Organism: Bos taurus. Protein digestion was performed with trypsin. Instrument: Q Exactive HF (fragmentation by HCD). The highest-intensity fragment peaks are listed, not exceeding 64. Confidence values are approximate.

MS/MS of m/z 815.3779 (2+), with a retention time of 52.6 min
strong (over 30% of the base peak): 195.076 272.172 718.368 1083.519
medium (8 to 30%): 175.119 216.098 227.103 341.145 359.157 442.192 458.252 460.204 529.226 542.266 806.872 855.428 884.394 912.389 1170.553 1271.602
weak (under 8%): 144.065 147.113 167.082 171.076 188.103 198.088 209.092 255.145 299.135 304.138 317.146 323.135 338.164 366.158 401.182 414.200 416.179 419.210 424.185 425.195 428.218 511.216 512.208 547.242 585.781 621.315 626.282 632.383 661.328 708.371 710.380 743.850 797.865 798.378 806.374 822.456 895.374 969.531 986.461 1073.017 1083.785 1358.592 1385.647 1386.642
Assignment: [Acetyl]-TTNTSPMHPYWPR, 99%
Modified residues: acetylation on the N-terminus
Molecular formula: C73H104N20O21S
Calculated monoisotopic mass: 1628.7406 Da
Explained intensity: 77%
Backbone bonds with an ion: 12 of 12
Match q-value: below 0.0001
Protein match: EBP cholestenol delta-isomerase (EBP, A0AAA9SXN0)
Location: 28-40
Species: Bos taurus
Residues whose order the peaks leave open: none
Fragment assignments: b1 at 144.065, y1 at 175.119, internal-TN-CO at 188.103, internal-TN-H2O at 198.088, internal-TN at 216.098, b2-H2O at 227.103, y2-NH3 at 255.145, y2 at 272.172, internal-TNT-H2O at 299.135, internal-TNT at 317.146, b3-H2O at 341.145, b3 at 359.157, internal-PMH at 366.158, y6++ at 428.218, b4-H2O at 442.192, y3 at 458.252, b4 at 460.204, b5-H2O at 529.226, y8++ at 542.266, b5 at 547.242, y9++ at 585.781, y4 at 621.315, b6-H2O at 626.282, y5 at 718.368, y12++ at 743.850, p-H2O++ at 806.374, p-NH3++ at 806.872, y6 at 855.428, a8 at 884.394, b8 at 912.389, y7 at 986.461, y8 at 1083.519, y9 at 1170.553, y10 at 1271.602, b11 at 1358.592, y11 at 1385.647, y11 isotope at 1386.642